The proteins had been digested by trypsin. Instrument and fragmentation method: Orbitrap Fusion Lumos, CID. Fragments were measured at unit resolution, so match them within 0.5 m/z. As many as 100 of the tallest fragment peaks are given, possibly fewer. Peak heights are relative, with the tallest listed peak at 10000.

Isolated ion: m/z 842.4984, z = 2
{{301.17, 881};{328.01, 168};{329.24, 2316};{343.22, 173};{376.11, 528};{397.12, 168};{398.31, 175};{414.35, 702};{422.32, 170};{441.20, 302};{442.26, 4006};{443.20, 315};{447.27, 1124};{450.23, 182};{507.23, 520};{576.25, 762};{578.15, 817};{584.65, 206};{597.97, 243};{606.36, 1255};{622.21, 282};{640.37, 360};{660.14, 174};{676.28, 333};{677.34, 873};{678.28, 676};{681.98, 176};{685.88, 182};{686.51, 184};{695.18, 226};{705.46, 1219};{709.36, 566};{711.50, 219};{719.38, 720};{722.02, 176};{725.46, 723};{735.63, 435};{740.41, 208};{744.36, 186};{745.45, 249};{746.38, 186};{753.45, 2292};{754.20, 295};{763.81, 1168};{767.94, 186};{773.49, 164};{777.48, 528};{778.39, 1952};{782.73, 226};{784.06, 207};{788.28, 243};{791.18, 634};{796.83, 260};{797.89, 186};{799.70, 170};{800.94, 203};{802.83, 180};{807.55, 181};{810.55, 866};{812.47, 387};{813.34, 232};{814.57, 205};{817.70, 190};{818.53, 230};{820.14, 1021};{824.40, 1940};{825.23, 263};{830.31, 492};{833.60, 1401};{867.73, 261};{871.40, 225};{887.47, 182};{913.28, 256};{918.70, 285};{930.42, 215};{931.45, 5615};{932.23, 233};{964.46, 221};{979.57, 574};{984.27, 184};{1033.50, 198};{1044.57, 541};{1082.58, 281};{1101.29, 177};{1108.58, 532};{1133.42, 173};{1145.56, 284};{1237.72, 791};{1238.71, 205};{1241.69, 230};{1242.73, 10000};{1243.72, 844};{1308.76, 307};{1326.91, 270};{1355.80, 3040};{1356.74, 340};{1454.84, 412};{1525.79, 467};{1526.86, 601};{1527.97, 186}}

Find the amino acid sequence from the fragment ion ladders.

The neutral mass of the precursor (m/z 842.4984, 2+) is 1682.982 Da.

y series read C-terminus first; origin at water plus a proton (19.018):
y1 376.11: +357.09 = K(+229.16)
y2 447.27: +71.16 = A
y3 576.25: +128.98 = E
y4 705.46: +129.21 = E
y6 931.45: +225.99 = a gap that fits E + P, or L/I + L/I (order open)
y7 1044.57: +113.12 = L/I
y8 1145.56: +100.99 = T
y9 1242.73: +97.17 = P
y10 1355.80: +113.07 = L/I
Difference between MH+ and the last y ion: 328.19 = V with the terminal +229.16

b series, read from the N-terminus, beginning at a proton (1.007):
b1 329.24: +328.23 = V with the terminal +229.16
b2 442.26: +113.02 = L/I
b4 640.37: +198.11 = a gap that fits P + T, or V + V (order open)
b5 753.45: +113.08 = L/I
b7 979.57: +226.12 = a gap that fits E + P, or L/I + L/I (order open)
b8 1108.58: +129.01 = E
b9 1237.72: +129.14 = E
b10 1308.76: +71.04 = A
What is left from the last b ion to MH+ less water: 357.22 = K(+229.16)

Partial sequence: [TMT6plex]-VLPTL[226.12]EEAK[TMT6plex]. Leu and Ile weigh the same, so both are written L.

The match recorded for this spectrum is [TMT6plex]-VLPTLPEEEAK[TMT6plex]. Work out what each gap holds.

- PE: calculated 226.095, observed 226.12
Calculated mass 1682.986 Da; observed 1682.982 Da.

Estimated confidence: 99%
Fragment annotation: 1242.73 -> y9, 931.45 -> y6, 442.26 -> b2, 1355.80 -> y10, 329.24 -> b1, 753.45 -> b5, 833.60 -> precursor-H2O^2, 705.46 -> y4, 447.27 -> y2, 301.17 -> a1, 1243.72 -> y9 M+1, 1237.72 -> b9, 576.25 -> y3, 725.46 -> a5, 414.35 -> a2, 979.57 -> b7, 1044.57 -> y7, 1108.58 -> b8, 376.11 -> y1, 640.37 -> b4, 1356.74 -> y10 M+1, 443.20 -> b2 M+1, 1308.76 -> b10, 1145.56 -> y8, 1238.71 -> b9 M+1